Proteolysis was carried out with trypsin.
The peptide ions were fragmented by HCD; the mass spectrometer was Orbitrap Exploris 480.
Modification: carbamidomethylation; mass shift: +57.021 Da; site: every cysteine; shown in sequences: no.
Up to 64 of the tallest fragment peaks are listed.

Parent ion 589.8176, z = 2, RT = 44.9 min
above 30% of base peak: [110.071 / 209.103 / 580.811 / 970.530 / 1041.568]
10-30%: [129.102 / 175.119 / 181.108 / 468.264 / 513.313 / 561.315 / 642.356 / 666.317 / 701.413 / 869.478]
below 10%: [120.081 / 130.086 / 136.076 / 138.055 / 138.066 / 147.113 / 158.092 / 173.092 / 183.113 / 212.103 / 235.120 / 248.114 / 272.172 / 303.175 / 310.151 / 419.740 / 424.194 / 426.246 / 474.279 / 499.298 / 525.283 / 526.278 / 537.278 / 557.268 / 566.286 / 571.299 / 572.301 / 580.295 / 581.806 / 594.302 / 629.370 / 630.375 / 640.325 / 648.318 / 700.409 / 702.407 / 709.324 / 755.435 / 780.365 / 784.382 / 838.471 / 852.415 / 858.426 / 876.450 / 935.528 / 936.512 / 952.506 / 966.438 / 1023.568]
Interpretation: HATNLELPGAR [0.70]; HATNLEPLGAR [0.20]
Different peptides fit this precursor.
Neutral mass: 1177.621 Da
Peak identities for the first candidate: imm(H) = 110.071 | y1-17 = 158.092 | int(AT) = 173.092 | y1 = 175.119 | a2 = 181.108 | b2 = 209.103 | y3 = 303.175 | b3 = 310.151 | b4 = 424.194 | y5 = 513.313 | b5 = 537.278 | p-18(2+) = 580.811 | y6 = 642.356 | b6 = 666.317 | y7 = 755.435 | y8 = 869.478 | b8 = 876.450 | y9 = 970.530 | y10 = 1041.568